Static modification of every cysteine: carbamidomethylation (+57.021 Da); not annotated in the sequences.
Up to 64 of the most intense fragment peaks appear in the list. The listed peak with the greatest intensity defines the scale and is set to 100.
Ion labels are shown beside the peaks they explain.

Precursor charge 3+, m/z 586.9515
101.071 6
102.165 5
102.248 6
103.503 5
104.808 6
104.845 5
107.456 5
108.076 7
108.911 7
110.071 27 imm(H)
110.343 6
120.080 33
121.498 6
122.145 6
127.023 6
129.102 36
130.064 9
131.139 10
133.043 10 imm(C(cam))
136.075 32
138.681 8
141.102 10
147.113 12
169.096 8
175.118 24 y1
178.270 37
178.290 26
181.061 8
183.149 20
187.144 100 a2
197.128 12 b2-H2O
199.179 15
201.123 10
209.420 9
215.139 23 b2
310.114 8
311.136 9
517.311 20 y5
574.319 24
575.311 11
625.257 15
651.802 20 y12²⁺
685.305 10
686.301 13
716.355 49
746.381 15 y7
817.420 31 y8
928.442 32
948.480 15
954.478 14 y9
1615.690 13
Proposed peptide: TIELCSTHANDASALR - 90%
Theoretical neutral mass: 1757.8366 Da
Bond coverage: 7 of 15
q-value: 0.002
Taxon: Homo sapiens
Precursor neutral mass: 1757.833 Da
Cleavage: one end was not made by the enzyme
Residues whose order the peaks leave open: T1-I2, E3-L4, C5-T7, N10-D11, A12-L15

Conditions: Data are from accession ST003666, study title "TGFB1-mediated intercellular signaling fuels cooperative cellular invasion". Organism of origin: Homo sapiens. The sample: material: conditioned medium; strain: leader subpopulation. Digestion of the proteins employed trypsin. Spectra from Thermo Orbitrap Fusion Lumos Tribrid, fragmentation method HCD.